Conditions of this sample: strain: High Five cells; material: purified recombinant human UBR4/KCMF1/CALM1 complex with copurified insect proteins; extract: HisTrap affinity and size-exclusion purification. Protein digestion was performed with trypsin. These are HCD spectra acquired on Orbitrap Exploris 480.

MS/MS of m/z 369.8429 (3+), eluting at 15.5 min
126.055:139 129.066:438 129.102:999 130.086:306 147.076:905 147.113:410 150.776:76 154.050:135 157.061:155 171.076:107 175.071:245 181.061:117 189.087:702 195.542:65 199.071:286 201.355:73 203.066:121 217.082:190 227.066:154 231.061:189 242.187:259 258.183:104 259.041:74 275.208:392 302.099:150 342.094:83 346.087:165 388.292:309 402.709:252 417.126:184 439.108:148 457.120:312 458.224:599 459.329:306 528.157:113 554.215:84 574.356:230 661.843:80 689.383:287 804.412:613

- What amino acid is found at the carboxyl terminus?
  Lysine, i.e. K.

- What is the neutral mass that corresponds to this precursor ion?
  The m/z less the proton mass (1.00728), all multiplied by 3, is 1106.507 Da.

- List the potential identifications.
  SSEDDDALKK
Confidence: 99%
Next best: -

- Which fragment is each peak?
  147.11 is y1 | 275.21 is y2 | 388.29 is y3 | 459.33 is y4 | 574.36 is y5 | 689.38 is y6 | 804.41 is y7 | 402.71 is y7++ | 175.07 is b2 | 129.10 is y1-H2O | 130.09 is y1-NH3 | 258.18 is y2-NH3 | 458.22 is y8-H2O++ | 157.06 is b2-H2O | 147.08 is a2 | 189.09 is int(SE-CO) | 199.07 is int(SE-H2O) | 203.07 is int(DD-CO) | 217.08 is int(SE) | 231.06 is int(DD) | 242.19 is int(LK) | 302.10 is int(DDA) | 346.09 is int(DDD) | 417.13 is int(DDDA)

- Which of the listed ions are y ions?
  y1, y2, y3, y4, y5, y6 and y7.

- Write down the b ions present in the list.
  b2.

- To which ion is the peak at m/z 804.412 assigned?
  Ion y7 is the peak at m/z 804.412: the last 7 residues (DDDALKK), charge 1+.

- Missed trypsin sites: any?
  1 missed: after K9.